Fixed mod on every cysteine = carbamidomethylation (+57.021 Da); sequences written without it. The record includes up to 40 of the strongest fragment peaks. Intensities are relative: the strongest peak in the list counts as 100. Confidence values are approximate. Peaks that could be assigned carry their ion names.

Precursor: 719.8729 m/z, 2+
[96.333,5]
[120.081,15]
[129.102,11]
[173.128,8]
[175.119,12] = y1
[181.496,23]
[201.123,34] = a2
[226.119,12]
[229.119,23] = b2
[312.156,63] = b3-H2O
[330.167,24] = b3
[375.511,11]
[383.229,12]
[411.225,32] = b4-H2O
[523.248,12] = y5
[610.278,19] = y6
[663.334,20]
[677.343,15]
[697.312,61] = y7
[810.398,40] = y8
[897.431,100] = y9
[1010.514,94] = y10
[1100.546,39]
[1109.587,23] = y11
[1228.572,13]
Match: DLTVLSLSSSSSSR (confidence 99%)
Mods: none
Elemental formula: C58H103N17O25
Backbone bonds with an ion: 9 of 13
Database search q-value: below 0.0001
Organism: Toxoplasma gondii
Residues the ladder does not order: D1-L2

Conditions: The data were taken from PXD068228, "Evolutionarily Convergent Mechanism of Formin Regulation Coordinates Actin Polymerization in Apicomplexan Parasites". Taxonomy: Toxoplasma gondii ME49. Experimental condition: strain: ME49; extract: in-gel tryptic digest. The protein sample was treated with trypsin for digestion. Recorded on Orbitrap Eclipse.